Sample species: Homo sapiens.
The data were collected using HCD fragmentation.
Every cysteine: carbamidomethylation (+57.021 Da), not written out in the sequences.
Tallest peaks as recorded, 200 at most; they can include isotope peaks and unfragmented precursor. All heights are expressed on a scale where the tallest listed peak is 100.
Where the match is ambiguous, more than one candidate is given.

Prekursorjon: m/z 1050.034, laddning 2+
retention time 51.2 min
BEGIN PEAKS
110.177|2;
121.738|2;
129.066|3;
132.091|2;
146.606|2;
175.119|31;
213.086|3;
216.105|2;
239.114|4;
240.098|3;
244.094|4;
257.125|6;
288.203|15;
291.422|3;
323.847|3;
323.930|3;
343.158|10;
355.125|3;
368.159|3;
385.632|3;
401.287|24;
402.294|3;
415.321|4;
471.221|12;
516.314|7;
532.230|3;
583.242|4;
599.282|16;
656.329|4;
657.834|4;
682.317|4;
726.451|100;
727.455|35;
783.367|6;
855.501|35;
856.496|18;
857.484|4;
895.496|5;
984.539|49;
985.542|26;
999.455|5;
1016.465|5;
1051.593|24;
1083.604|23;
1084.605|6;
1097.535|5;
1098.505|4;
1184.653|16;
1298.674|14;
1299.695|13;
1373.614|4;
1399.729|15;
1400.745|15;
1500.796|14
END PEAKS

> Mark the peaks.
175.119 [y1] | 244.094 [int. DQ] | 257.125 [int. QQ] | 288.203 [y2] | 343.158 [b3] | 401.287 [y3] | 402.294 [y3+i] | 471.221 [b4] | 516.314 [y4] | 599.282 [b5] | 682.317 [b6-H2O] | 726.451 [y6] | 727.455 [y6+i] | 783.367 [b7-H2O] | 855.501 [y7] | 984.539 [y8] | 985.542 [y8+i] | 1016.465 [b9] | 1083.604 [y9] | 1084.605 [y9+i] | 1097.535 [b10-H2O] | 1098.505 [b10-NH3] | 1184.653 [y10] | 1373.614 [b12] | 1399.729 [y12] | 1500.796 [y13]

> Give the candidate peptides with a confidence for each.
VDQQQTTNTVEEPLDLIR
ID confidence: 99%
Other contenders: none close